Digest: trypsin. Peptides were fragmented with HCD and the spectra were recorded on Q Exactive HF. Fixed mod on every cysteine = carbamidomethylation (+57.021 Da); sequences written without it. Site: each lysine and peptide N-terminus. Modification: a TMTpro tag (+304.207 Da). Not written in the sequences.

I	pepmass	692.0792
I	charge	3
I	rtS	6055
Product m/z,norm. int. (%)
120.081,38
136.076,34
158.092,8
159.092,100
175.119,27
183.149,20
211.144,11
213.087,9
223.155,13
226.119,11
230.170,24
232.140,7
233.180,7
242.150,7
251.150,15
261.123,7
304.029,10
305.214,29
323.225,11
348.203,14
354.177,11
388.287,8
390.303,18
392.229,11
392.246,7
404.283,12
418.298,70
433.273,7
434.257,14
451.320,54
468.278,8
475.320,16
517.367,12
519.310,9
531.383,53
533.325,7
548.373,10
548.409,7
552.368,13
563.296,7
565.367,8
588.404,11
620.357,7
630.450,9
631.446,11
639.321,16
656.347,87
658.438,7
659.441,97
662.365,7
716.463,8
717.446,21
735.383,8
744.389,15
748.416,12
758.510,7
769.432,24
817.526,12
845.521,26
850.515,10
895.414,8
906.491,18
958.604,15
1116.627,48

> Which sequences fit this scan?
LIQWLPLHLPQQQR
How sure: firm

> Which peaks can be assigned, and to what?
175.119 [y1], 656.347 [y5], 769.432 [y6], 906.491 [y7], 1116.627 [y9], 418.298 [b1], 531.383 [b2], 659.441 [b3], 845.521 [b4], 958.604 [b5], 158.092 [y1-17], 639.321 [y5-17], 390.303 [a1], 631.446 [a3], 817.526 [a4], 183.149 [internal LP-28], 211.144 [internal LP], 223.155 [internal LH-28], 226.119 [internal PQ], 242.150 [internal IQ], 251.150 [internal LH], 348.203 [internal PLH], 354.177 [internal PQQ], 159.092 [imm(W)], 305.214 [whole tag]

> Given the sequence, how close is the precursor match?
From the calculated m/z, 692.0797, an error of -0.7 ppm follows.

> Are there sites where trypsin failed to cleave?
No.

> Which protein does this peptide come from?
Acyl-CoA dehydrogenase family, member 10 (Acad10, A0ABZ3NNP8), residues 443 to 456; number of other genes with the same peptide: 1.